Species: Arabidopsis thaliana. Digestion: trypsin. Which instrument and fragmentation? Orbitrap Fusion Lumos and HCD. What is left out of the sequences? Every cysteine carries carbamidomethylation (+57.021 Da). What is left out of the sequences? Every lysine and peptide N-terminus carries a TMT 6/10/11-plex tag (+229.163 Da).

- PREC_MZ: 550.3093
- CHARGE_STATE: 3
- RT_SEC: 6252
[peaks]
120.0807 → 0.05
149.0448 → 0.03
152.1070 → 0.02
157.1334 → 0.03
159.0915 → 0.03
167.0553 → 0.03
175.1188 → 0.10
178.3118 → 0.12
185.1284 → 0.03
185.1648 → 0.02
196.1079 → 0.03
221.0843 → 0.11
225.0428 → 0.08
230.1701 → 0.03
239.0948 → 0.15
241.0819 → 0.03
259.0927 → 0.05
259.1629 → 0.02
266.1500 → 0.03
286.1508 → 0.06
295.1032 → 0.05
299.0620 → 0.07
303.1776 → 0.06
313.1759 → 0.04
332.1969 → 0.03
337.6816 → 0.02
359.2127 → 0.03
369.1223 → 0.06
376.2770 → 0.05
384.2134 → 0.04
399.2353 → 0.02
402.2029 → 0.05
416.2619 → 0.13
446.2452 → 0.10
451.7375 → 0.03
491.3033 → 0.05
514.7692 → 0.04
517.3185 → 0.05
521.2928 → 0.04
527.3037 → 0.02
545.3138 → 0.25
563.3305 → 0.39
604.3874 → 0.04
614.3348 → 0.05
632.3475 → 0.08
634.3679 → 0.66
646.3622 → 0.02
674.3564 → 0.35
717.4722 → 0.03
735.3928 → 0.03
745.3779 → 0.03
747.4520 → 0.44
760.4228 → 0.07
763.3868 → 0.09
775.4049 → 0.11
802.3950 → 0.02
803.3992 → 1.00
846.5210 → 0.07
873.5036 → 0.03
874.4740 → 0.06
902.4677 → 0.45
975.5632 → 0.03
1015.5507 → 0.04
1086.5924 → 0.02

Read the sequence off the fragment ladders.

Precursor: m/z 550.3093; charge: 3+; neutral mass: 1647.906 Da.

y ladder, read from the C-terminal end, beginning with water plus a proton (19.018):
y1 175.1188: +156.1010 = R
y2 303.1776: +128.0588 = Q
y3 416.2619: +113.0843 = L/I
y4 563.3305: +147.0686 = F
y5 634.3679: +71.0374 = A
y6 747.4520: +113.0841 = L/I
y7 846.5210: +99.0690 = V
y8 975.5632: +129.0422 = E
Last y ion to MH+: 673.35 = a gap that this step does not resolve

b series, N-terminal residue first, counted from a proton (1.007):
b1 359.2127: +358.2054 = E with the terminal +229.16
b2 446.2452: +87.0325 = S
b3 545.3138: +99.0686 = V
b4 674.3564: +129.0426 = E
b5 803.3992: +129.0428 = E
b6 902.4677: +99.0685 = V
b7 1015.5507: +113.0830 = L/I
b8 1086.5924: +71.0417 = A

The sequence assigned to this spectrum is ESVEEVLAFIQR, and its computed mass is 1647.903 Da. The mass differences alone cannot distinguish L from I.

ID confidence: 99%
Assignments:
175.1188 y1
303.1776 y2
416.2619 y3
563.3305 y4
634.3679 y5
747.4520 y6
846.5210 y7
975.5632 y8
359.2127 b1
446.2452 b2
545.3138 b3
674.3564 b4
803.3992 b5
902.4677 b6
1015.5507 b7
1086.5924 b8
286.1508 y2-NH3
399.2353 y3-NH3
527.3037 b3-H2O
517.3185 a3
646.3622 a4
775.4049 a5
874.4740 a6
157.1334 internal LA-CO
185.1284 internal LA
241.0819 internal EE-H2O
259.0927 internal EE
332.1969 internal LAF
120.0807 imm. F
230.1701 cleaved tag